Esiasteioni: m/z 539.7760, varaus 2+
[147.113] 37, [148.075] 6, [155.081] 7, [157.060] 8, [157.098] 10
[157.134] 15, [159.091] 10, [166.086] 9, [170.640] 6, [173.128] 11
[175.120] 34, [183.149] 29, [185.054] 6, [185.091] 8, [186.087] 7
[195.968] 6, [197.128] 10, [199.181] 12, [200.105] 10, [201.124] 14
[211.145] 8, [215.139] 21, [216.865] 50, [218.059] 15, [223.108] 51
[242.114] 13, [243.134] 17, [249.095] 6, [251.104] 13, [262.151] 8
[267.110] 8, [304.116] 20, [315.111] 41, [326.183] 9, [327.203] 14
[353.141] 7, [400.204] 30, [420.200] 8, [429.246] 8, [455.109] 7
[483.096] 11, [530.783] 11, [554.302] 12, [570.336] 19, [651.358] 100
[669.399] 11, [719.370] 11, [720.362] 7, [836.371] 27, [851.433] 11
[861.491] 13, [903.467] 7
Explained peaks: 175.120 is y1 +R | 554.302 is y6 | 651.358 is y7 +P | 326.183 is y7 2+ | 861.491 is y9 +PL | 218.059 is b2 +C(cam)G | 315.111 is b3 +P
Proposed sequence: C(cam)GPLPGPAGPR
How sure: firm
Alternatives: none
Mods: carbamidomethylation on C1; Theoretical neutral mass: 1077.5389 Da; Mass error: -1.4 ppm; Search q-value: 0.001; Protein match: Protein transport protein sec16 (SEC16A, F1N6K7); Position in protein: 485-495; Protein's organism: Bos taurus; Observed mass: 1077.537 Da; Residues the ladder does not order: C1-G2, G6-P10

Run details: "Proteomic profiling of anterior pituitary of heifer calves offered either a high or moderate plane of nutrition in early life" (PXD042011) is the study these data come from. Sample organism: Bos taurus. Digestion: trypsin. Tandem mass spectra were obtained on Q Exactive HF by means of HCD fragmentation.